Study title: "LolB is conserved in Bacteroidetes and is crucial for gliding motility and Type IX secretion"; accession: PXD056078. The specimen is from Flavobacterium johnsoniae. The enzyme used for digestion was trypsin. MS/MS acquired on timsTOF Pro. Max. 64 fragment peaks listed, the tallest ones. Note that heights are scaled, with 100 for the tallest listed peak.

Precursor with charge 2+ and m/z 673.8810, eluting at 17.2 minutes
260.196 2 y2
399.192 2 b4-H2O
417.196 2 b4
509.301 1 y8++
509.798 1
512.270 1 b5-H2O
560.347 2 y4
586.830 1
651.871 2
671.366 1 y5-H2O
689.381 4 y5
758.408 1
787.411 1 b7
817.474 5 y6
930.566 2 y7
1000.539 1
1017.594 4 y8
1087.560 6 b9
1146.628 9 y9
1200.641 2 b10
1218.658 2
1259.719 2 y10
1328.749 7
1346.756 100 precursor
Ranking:
- SLESLKEK(+57.02)DLK	likely, 70%
Measured neutral mass: 1345.747 Da